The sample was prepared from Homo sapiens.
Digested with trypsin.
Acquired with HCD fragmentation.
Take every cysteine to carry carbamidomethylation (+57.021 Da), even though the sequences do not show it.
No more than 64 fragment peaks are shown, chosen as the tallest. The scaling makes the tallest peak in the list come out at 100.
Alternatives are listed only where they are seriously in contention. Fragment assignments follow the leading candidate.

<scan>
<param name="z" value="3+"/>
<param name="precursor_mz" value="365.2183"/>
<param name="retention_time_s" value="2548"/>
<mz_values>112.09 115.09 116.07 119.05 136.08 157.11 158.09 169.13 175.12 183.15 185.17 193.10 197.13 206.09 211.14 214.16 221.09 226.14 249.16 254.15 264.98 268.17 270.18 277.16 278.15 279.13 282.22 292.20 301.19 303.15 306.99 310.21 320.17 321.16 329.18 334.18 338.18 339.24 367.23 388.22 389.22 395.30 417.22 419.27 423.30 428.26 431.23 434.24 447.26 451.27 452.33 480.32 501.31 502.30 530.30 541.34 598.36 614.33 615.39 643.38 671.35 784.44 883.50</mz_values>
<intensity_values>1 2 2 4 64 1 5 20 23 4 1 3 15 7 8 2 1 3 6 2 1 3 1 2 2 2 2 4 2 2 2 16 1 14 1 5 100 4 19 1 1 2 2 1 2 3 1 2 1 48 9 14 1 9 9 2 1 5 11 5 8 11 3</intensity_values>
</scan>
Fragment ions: 175.12: y1, 338.18: y2, 451.27: y3, 226.14: y3^2, 614.33: y4, 671.35: y5, 784.44: y6, 883.50: y7, 211.14: b2, 310.21: b3, 423.30: b4, 480.32: b5, 643.38: b6, 157.11: y1-18, 158.09: y1-17, 320.17: y2-18, 321.16: y2-17, 434.24: y3-17, 292.20: b3-18, 183.15: a2, 282.22: a3, 395.30: a4, 452.33: a5, 169.13: int PV-28, 193.10: int GY-28, 197.13: int PV, 221.09: int GY, 249.16: int YI-28, 270.18: int VLG, 277.16: int YI, 334.18: int LGY, 367.23: int PVLG, 447.26: int LGYI, 530.30: int PVLGY, 112.09: imm. R-17, 136.08: imm. Y
Match: LPVLGYIYR
Est. probability: 0.99
Elemental formula: C54H84N12O12
Calculated mass: 1092.6332 Da
Backbone bonds with an ion: 7 of 8
Protein's organism: Homo sapiens
Order not fixed by the main ion series: L1-P2